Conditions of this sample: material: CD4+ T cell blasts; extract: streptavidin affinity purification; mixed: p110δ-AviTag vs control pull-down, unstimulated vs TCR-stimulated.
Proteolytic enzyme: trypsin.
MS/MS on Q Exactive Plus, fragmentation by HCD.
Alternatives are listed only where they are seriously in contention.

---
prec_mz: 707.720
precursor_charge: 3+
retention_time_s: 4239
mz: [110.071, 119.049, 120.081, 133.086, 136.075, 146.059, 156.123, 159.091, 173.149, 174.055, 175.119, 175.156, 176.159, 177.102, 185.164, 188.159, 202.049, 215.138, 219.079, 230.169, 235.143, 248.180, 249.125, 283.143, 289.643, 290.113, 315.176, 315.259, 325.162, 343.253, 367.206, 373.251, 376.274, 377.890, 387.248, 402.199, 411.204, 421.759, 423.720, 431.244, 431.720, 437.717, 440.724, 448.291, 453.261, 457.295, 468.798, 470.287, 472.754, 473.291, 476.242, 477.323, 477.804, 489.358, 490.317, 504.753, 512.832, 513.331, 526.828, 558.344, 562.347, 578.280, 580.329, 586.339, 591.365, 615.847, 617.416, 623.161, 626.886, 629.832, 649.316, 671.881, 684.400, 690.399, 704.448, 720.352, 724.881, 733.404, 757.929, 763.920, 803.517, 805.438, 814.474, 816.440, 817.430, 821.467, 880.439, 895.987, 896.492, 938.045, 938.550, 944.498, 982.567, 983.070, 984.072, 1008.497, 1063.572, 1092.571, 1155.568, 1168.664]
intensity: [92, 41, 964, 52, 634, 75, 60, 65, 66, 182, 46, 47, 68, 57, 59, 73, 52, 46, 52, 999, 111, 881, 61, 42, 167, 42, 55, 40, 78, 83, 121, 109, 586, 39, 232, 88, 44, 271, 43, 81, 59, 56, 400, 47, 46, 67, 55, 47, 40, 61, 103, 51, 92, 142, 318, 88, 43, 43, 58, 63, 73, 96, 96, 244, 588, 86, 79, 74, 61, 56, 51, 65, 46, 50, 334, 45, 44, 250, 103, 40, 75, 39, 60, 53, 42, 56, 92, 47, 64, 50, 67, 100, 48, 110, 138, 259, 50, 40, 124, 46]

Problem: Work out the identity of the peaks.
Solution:
376.274 y1 +K[+229.1629]
490.317 y2 +N
591.365 y3 +T
704.448 y4 +I
803.517 y5 +V
343.253 b1 +[+229.1629]-L
457.295 b2 +N
586.339 b3 +E
733.404 b4 +F
880.439 b5 +M[+15.9949]
1008.497 b7 +AG
1155.568 b8 +F
473.291 y2-NH3
816.440 b5-CH4SO
944.498 b7-CH4SO
315.259 a1
558.344 a3
120.081 F immonium
136.075 Y immonium
230.169 whole tag

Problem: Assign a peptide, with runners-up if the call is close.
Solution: [+229.1629]-LNEFM[+15.9949]AGFYVITNK[+229.1629] (high)

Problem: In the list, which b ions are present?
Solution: b1, b2, b3, b4, b5, b7 and b8.